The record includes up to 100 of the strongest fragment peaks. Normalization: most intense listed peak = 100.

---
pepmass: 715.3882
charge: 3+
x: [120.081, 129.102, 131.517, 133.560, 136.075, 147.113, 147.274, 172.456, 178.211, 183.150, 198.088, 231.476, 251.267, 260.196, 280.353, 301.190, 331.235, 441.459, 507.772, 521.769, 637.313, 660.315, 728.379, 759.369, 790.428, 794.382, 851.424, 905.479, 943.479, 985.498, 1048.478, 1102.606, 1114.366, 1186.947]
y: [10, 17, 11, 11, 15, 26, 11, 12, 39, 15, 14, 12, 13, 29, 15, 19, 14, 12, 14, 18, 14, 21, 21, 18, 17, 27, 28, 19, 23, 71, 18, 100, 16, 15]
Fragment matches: {"147.113": "y1 +K", "260.196": "y2 +L", "331.235": "y3 +A", "1102.606": "y10", "790.428": "y15++", "905.479": "b10", "521.769": "b11++ +H", "794.382": "b16++", "129.102": "y1-H2O", "198.088": "b3-H2O", "120.081": "imm F"}
Match: GTGLVHTAPAHGPEDFLIALK
Assignment confidence: 90%
Modifications: none; Molecular formula: C98H154N26O28; Precursor mass error: +0.1 ppm; Share of listed intensity explained: 39%; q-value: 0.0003; Protein: isoleucine--tRNA ligase (LOC113494367, A0A7E5VJG9); Location: 366-386; Species: Trichoplusia ni; Residues whose order the peaks leave open: G1-H6, T7-A10, G12-F16

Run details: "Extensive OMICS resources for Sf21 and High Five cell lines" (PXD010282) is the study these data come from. Species in the dataset: Spodoptera frugiperda and Trichoplusia ni. Sample conditions: strain: High Five; material: cells; extract: tryptic peptides, high pH reversed-phase prefractionated; method: MaxQuant Andromeda peak list, HCD FTMS. The proteins had been digested by trypsin. Processing: isotope clusters collapsed and converted to charge 1; other peaks left as measured.